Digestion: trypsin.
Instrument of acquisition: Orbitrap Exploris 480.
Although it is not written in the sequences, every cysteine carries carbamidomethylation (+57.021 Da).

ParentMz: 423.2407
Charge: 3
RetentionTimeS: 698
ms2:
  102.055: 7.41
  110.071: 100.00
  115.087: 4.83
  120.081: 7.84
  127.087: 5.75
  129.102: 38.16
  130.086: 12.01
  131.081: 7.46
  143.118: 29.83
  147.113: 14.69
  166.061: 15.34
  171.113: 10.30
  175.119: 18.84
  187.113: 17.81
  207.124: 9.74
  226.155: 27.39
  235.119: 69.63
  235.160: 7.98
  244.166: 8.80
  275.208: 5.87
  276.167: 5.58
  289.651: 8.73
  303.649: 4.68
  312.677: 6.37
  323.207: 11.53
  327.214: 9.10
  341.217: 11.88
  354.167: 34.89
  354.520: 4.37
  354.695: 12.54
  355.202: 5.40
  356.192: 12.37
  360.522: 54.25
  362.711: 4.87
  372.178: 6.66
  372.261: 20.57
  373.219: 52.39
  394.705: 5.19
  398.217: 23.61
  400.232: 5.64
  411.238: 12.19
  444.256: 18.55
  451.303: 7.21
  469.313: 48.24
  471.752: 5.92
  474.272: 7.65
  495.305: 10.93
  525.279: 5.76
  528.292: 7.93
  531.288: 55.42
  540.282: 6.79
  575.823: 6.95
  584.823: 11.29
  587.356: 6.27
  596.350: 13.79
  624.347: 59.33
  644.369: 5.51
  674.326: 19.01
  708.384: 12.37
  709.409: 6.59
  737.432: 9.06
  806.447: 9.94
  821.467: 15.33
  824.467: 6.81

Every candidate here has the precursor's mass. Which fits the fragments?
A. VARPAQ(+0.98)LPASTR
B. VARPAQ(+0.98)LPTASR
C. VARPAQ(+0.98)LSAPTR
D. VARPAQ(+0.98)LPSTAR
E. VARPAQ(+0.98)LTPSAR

Answer: C, VARPAQ(+0.98)LSAPTR.

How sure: 0.99
Labelled peaks:
143.118  a2
171.113  b2
175.119  y1
187.113  y3 2+
276.167  y2
312.677  b6 2+
327.214  b3
356.192  y3-NH3
373.219  y3
444.256  y4
495.305  b5
531.288  y5
575.823  y11-H2O 2+
584.823  y11 2+
596.350  a6
624.347  b6
644.369  y6
737.432  b7
806.447  b8-H2O
824.467  b8